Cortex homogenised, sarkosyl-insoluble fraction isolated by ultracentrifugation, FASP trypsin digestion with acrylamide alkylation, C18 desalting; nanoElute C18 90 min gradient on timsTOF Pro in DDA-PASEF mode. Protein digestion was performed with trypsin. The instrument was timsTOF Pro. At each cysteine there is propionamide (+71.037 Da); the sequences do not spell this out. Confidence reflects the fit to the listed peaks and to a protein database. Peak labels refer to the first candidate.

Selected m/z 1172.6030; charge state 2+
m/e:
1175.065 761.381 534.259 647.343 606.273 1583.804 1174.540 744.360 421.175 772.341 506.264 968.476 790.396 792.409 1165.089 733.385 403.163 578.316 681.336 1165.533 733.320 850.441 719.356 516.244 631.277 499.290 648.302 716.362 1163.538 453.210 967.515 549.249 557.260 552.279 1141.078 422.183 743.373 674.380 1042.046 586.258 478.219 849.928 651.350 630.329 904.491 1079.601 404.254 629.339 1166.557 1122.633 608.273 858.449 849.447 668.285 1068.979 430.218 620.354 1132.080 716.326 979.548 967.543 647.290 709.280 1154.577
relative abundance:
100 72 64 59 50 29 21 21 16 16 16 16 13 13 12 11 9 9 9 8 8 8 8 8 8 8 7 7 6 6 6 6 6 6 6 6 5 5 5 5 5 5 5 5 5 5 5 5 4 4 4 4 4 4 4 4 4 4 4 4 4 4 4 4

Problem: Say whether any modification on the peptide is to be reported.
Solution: Yes (deamidation on N1).

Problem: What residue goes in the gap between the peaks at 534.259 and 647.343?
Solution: Here the gap is 113.084, a match for leucine or isoleucine (L/I) with its residue mass of 113.084.

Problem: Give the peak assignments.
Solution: 403.163 is b_4-H2O, 421.175 is b_4, 478.219 is y_4, 506.264 is a_5, 516.244 is b_5-H2O, 534.259 is b_5, 549.249 is y_5, 606.273 is y_6, 629.339 is b_6-H2O, 647.343 is b_6, 681.336 is int PPQACI, 719.356 is y_7, 733.385 is a_7, 743.373 is b_7-H2O, 744.360 is b_7-NH3, 761.381 is b_7, 790.396 is y_8, 792.409 is y_15^2+, 858.449 is b_8, 1154.577 is b_11, 1583.804 is y_15

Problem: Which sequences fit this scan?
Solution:
- N[Deamidated]FSAIINPPQACILAIGASEDK - fairly high, 90%

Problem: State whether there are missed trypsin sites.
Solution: No missed sites.